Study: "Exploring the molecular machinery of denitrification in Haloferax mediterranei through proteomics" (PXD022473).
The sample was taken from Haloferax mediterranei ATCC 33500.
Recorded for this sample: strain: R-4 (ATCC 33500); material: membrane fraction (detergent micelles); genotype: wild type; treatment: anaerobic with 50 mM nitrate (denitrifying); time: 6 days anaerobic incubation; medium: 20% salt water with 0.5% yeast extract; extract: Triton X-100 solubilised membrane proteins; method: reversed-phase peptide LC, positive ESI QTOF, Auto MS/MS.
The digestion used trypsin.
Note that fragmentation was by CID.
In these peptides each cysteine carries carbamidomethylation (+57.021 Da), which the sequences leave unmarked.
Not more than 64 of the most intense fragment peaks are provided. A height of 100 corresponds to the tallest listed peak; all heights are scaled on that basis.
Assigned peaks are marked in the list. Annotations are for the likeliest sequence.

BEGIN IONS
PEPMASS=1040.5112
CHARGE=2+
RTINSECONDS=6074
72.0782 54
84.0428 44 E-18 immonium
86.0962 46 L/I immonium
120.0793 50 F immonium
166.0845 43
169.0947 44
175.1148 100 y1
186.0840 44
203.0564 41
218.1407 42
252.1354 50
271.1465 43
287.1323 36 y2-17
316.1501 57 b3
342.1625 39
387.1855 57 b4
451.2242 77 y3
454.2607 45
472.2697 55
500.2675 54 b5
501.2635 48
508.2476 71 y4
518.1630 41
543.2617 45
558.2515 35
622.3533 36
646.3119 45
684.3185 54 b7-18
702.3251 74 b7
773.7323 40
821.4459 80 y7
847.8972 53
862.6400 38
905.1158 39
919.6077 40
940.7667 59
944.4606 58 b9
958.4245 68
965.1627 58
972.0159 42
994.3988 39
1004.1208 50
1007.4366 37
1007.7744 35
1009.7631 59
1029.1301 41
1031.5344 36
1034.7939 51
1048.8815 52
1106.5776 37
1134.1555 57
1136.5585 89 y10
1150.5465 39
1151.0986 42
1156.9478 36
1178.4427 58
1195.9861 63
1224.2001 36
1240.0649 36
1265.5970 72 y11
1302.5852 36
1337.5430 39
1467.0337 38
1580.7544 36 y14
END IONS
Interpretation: [Formyl]-LSSALSDLEEADSLIGFER - moderate, 80%
Neutral mass: 2079.008 Da